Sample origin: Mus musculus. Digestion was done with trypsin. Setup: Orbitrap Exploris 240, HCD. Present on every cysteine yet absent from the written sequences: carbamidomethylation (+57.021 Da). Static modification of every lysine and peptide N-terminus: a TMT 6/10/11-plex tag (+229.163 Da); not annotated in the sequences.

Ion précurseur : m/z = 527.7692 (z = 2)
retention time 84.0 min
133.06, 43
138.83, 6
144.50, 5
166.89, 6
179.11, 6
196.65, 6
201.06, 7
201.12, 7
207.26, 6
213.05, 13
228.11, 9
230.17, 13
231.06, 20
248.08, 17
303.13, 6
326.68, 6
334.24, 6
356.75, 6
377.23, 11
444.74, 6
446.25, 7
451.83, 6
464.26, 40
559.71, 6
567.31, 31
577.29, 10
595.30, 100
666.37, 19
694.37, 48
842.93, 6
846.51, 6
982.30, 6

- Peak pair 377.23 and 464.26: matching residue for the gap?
  For a gap of 87.03, the match is serine (S), with residue mass 87.03.

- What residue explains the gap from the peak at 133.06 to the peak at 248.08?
  A gap of 115.02 fits aspartate (D), residue mass 115.03.

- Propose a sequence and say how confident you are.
  - FSMVIDN [99%]

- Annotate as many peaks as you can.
  133.06 y1; 230.17 intact tag; 231.06 y2-NH3; 248.08 y2; 377.23 b1; 446.25 b2-H2O; 464.26 b2; 567.31 a3; 577.29 b3-H2O; 595.30 b3; 666.37 a4; 694.37 b4